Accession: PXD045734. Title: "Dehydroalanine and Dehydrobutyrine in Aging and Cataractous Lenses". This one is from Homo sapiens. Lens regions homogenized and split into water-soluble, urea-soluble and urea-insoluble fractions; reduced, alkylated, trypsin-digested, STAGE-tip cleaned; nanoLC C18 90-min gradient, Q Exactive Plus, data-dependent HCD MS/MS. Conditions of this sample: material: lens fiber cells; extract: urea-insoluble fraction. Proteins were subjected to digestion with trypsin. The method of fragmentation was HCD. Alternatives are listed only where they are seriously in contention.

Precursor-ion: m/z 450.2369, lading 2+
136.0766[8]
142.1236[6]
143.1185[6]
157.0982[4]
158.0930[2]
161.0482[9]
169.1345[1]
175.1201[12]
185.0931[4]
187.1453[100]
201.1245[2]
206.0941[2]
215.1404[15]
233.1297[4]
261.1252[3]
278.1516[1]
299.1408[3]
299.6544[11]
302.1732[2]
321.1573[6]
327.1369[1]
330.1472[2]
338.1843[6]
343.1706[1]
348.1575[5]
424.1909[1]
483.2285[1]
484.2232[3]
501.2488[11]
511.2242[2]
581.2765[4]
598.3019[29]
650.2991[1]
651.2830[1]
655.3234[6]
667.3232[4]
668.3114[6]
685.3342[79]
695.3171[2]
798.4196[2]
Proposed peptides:
#1 TISPYYR 99%
Monoisotopic mass: 898.4549 Da | Precursor error: +4.9 ppm | Bonds covered: 6 of 6 | Protein's organism: Homo sapiens | Observed mass: 898.459 Da | Peptide ends: one end was not made by the enzyme
Peak labels: immonium Y at 136.0766, int(SP-28) at 157.0982, y1-17 at 158.0930, y1 at 175.1201, int(SP) at 185.0931, a2 at 187.1453, int(IS) at 201.1245, b2 at 215.1404, int(PY-28) at 233.1297, int(PY) at 261.1252, int(YY-28) at 299.1408, y4^2+ at 299.6544, b3 at 302.1732, y2-17 at 321.1573, int(YY) at 327.1369, int(SPY-18) at 330.1472, y2 at 338.1843, y5^2+ at 343.1706, int(SPY) at 348.1575, int(PYY) at 424.1909, y3-17 at 484.2232, y3 at 501.2488, int(SPYY) at 511.2242, y4-17 at 581.2765, y4 at 598.3019, y5-18 at 667.3232, y5-17 at 668.3114, y5 at 685.3342, y6 at 798.4196